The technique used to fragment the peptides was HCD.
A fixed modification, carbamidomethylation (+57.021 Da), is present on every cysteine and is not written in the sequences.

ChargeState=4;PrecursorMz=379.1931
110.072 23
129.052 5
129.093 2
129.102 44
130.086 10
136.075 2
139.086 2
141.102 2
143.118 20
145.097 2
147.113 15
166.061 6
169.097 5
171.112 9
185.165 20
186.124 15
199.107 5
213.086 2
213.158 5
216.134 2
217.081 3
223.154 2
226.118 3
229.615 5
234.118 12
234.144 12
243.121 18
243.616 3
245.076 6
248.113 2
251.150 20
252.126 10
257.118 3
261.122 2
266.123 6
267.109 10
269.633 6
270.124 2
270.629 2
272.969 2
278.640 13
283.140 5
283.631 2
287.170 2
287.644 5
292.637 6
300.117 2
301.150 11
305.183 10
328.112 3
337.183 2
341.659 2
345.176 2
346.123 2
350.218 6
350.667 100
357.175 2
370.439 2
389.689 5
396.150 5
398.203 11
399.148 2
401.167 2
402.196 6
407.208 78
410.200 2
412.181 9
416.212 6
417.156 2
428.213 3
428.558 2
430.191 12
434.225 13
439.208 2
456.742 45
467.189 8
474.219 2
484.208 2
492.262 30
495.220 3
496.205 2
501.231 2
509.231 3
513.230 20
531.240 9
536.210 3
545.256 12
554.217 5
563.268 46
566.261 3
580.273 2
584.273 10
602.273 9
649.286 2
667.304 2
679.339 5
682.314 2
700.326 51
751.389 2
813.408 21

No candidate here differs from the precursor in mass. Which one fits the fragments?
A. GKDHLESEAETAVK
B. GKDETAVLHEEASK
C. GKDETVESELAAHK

GKDETAVLHEEASK, listed as B. Tally of matched b and y ions: 3 for A, 17 for B and 8 for C.

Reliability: 0.99
Interpreted peaks: Imm-H = 110.072, y1-H2O = 129.102, y1-NH3 = 130.086, AV-CO internal = 143.118, y1 = 147.113, b2-NH3 = 169.097, AV internal = 171.112, VL-CO internal = 185.165, b2 = 186.124, VL internal = 213.158, y2-H2O = 216.134, DE-CO internal = 217.081, LH-CO internal = 223.154, y2 = 234.144, DE internal = 245.076, LH internal = 251.150, b5-H2O(2+) = 257.118, b5(2+) = 266.123, HE internal = 267.109, b3-H2O = 283.140, y3-H2O = 287.170, b6-H2O(2+) = 292.637, b3 = 301.150, y3 = 305.183, DET-H2O internal = 328.112, y6-H2O(2+) = 341.659, DET internal = 346.123, VLH internal = 350.218, y6(2+) = 350.667, HEE internal = 396.150, y7-H2O(2+) = 398.203, a4 = 402.196, y7(2+) = 407.208, b4-H2O = 412.181, y4-H2O = 416.212, b4 = 430.191, y4 = 434.225, y8(2+) = 456.742, HEEA internal = 467.189, KDET internal = 474.219, y9(2+) = 492.262, b5-H2O = 513.230, b5 = 531.240, y5-H2O = 545.256, y5 = 563.268, b6-H2O = 584.273, b6 = 602.273, y6-H2O = 682.314, y6 = 700.326, y7 = 813.408